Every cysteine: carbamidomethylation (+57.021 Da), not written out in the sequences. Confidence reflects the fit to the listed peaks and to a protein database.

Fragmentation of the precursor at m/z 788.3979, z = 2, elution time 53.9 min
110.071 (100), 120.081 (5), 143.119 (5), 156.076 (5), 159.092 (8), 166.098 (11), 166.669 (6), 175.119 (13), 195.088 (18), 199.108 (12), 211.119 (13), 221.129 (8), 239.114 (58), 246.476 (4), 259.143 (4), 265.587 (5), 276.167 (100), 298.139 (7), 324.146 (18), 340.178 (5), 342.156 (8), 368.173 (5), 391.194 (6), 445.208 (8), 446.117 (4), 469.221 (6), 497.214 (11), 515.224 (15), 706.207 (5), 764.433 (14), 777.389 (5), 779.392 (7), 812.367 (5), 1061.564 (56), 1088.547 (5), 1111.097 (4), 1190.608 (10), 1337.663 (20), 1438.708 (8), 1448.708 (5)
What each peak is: immonium H 110.07, y(2) 276.17, b(2) 239.11, y(9) 1061.56, y(11) 1337.66, b(4) 515.22, y(6) 764.43, y(1) 175.12, a(2) 211.12, b(4)-H2O 497.21, y(10) 1190.61, b(6) 2+ 342.16, internal FEPA 445.21, y(12) 1438.71, internal EPA 298.14, prec-H2O 2+ 779.39, y(3) 391.19, immonium F 120.08, b(3)-H2O 368.17, b(7) 812.37, y(2)-NH3 259.14
Top candidate: HTFEPAEFIIDTR
ID confidence: 99%
Precursor mass error: +5.3 ppm
Explained intensity: 77%
Cleavages seen: 9 of 12
Source protein: Filamin-A (FLNA, P21333)
Taxon: Homo sapiens
Observed mass: 1574.781 Da
Order not fixed by the main ion series: P5-A6, F8-I10

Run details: Source species: Homo sapiens. Ions fragmented via HCD.